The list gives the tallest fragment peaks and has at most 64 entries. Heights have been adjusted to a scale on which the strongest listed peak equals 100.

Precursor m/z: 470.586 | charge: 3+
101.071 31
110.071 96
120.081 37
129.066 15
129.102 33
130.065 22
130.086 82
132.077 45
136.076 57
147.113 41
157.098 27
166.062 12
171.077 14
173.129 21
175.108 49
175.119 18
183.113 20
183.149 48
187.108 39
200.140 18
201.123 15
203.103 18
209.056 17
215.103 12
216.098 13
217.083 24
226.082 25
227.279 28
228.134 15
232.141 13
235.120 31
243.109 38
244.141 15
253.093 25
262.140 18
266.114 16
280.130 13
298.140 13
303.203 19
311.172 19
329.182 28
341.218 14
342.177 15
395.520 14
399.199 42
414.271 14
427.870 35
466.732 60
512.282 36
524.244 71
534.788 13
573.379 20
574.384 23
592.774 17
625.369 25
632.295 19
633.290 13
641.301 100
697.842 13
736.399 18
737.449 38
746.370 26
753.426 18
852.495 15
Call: NQVTDVQILHDK
Reliability: 99%
Other possibilities: nothing close
Calculated monoisotopic mass: 1408.7310 Da
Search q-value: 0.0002
Observed mass: 1408.736 Da
Cleavage: one end was not made by the enzyme
Order not fixed by the main ion series: N1-Q2, T4-D5
Explained peaks:
147.113 → y1
262.140 → y2
399.199 → y3
512.282 → y4
625.369 → y5
753.426 → y6
852.495 → y7
534.788 → y9 2+
243.109 → b2
342.177 → b3
129.102 → y1-H2O
130.086 → y1-NH3
736.399 → y6-NH3
226.082 → b2-NH3
311.172 → internal QVT-H2O
329.182 → internal QVT
341.218 → internal VQI
101.071 → imm(Q)
110.071 → imm(H)

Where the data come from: Enzymatic digestion was performed using trypsin. Precursor fragmentation: HCD.